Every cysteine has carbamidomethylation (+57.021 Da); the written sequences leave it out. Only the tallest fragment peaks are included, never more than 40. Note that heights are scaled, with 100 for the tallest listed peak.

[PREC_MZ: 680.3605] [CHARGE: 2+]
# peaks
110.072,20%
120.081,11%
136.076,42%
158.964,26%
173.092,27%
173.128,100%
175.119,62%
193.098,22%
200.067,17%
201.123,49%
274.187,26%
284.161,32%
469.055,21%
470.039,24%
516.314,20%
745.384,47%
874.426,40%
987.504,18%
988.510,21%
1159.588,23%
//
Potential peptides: {"TVTALEGGDLEVR": "99%"}
Error: +1.7 ppm
Explained intensity: 72%
Cleavages seen: 7 of 12
Species: Rattus norvegicus
Precursor neutral mass: 1358.706 Da
Stretches of unproven order: T1-V2, T3-A4, G7-D9, L10-E11
Assignments:
- 175.119: y1
- 274.187: y2
- 516.314: y4
- 745.384: y7
- 874.426: y8
- 987.504: y9
- 1159.588: y11
- 201.123: b2
- 284.161: b3-H2O
- 173.128: a2
- 173.092: internal-TA
- 988.510: y9 13C

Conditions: Taxonomy: Rattus norvegicus. The sample: method: nanoLC-MS/MS, data-dependent acquisition, label-free. Digestion: trypsin.